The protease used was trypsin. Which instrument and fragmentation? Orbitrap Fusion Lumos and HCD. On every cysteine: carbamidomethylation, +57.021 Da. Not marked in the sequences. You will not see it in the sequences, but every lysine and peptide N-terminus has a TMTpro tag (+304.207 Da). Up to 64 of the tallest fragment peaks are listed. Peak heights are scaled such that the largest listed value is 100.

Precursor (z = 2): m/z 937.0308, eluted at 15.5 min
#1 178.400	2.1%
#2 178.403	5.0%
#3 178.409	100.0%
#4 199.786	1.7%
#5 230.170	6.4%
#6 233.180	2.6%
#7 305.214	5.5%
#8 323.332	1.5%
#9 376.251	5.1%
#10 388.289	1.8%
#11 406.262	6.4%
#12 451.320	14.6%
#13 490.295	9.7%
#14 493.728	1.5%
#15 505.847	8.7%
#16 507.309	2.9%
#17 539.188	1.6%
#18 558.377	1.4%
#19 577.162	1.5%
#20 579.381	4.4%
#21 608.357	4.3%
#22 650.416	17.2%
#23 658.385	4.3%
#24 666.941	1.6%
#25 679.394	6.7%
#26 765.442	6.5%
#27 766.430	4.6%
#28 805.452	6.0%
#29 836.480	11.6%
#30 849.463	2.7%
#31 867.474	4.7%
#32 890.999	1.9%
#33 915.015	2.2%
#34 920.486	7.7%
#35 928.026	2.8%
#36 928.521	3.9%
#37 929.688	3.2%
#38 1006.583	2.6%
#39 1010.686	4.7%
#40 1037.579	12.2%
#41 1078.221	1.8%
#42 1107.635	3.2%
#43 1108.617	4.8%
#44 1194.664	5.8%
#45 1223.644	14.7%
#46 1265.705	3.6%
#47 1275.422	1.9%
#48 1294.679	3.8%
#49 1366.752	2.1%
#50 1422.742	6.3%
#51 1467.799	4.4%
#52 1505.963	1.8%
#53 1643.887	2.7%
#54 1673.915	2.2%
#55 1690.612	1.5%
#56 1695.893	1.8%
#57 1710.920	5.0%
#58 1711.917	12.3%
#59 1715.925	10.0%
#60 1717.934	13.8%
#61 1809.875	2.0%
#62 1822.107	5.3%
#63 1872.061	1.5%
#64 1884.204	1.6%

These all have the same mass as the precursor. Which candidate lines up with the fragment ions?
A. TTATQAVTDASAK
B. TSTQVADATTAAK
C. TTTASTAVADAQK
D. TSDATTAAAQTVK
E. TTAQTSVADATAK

The answer is C, TTTASTAVADAQK.

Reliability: 99%
Peak annotations:
- 305.21: intact tag
- 406.26: b1
- 451.32: y1
- 507.31: b2
- 579.38: y2
- 608.36: b3
- 650.42: y3
- 679.39: b4
- 765.44: y4
- 766.43: b5
- 836.48: y5
- 849.46: b6-H2O
- 867.47: b6
- 928.03: p-H2O++
- 928.52: p-NH3++
- 1006.58: y7
- 1037.58: b8
- 1107.64: y8
- 1108.62: b9
- 1194.66: y9
- 1223.64: b10
- 1265.71: y10
- 1294.68: b11
- 1366.75: y11
- 1422.74: b12
- 1467.80: y12